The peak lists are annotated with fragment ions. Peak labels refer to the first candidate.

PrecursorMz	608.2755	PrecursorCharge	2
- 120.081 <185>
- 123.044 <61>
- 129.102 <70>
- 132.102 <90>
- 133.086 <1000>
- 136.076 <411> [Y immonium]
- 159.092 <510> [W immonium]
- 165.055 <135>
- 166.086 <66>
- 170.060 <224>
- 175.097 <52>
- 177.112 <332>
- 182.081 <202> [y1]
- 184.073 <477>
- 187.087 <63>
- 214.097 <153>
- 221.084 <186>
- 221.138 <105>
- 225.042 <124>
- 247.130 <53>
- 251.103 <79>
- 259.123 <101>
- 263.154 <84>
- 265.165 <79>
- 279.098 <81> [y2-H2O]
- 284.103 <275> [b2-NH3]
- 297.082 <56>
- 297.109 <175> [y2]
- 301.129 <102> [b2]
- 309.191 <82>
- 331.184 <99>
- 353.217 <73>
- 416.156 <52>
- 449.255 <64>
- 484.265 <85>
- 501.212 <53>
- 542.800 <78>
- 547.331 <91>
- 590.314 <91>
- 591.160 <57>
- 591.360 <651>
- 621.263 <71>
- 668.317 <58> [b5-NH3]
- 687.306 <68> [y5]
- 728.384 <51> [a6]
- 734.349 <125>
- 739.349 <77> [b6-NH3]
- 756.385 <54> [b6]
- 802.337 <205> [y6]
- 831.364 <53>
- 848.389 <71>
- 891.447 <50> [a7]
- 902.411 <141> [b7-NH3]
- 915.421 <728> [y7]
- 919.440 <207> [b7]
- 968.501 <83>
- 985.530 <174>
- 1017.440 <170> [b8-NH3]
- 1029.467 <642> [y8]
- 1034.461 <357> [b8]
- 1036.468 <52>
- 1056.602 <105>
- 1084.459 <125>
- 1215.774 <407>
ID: WNLDRAYDY, 0.99
Mods: none | Precursor error: +0.7 ppm | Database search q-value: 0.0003 | Protein's organism: Homo sapiens | Precursor neutral mass: 1214.536 Da

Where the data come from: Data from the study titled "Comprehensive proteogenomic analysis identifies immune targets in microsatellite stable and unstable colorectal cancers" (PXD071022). The sample under study is from Homo sapiens. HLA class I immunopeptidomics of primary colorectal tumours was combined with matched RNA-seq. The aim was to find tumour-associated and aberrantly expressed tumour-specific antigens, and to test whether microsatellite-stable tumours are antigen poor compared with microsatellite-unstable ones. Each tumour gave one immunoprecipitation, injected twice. The peptides went into the measurement without being digested by a protease. Acquisition instrument: Orbitrap Ascend.